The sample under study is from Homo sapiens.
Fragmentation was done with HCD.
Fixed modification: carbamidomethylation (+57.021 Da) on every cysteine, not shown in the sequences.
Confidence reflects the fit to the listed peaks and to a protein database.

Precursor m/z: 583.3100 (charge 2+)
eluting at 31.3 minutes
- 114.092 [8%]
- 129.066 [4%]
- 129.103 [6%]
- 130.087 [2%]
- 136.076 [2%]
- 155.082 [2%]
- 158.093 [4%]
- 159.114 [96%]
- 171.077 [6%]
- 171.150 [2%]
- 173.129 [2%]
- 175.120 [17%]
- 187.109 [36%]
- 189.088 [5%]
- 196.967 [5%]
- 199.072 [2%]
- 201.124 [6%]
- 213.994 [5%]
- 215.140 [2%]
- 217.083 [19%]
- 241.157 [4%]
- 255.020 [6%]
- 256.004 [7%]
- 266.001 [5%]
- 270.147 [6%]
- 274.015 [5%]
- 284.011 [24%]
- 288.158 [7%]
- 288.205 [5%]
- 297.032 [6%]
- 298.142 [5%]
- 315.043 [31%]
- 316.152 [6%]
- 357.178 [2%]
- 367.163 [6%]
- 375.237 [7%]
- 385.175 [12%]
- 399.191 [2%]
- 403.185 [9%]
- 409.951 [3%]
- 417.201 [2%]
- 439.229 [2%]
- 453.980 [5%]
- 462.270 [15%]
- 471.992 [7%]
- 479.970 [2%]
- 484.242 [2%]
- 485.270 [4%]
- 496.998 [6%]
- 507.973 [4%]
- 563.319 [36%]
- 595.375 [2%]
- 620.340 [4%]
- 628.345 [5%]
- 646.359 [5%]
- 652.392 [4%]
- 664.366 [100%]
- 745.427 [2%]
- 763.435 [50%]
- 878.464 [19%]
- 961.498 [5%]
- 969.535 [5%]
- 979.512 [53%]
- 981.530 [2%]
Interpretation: SVTDVTTSSLR (99%)
Mods: none
Calculated mass: 1164.5986 Da
Error: +5.8 ppm
Explained intensity: 74%
Bonds covered: 9 of 10
Peaks accounted for: y1 175.12 | y2 288.21 | y3 375.24 | y4 462.27 | y5 563.32 | y6 664.37 | y7 763.44 | y8 878.46 | y9 979.51 | b2 187.11 | b3 288.16 | b4 403.19 | y1-NH3 158.09 | y6-H2O 646.36 | y7-H2O 745.43 | y9-H2O 961.50 | b3-H2O 270.15 | b4-H2O 385.18 | b5-H2O 484.24 | a2 159.11 | int TS-H2O 171.08 | int VT-CO 173.13 | int TS 189.09 | int TD-H2O 199.07 | int VT 201.12 | int TD 217.08 | int VTD-H2O 298.14 | int VTD 316.15 | int TDVT 417.20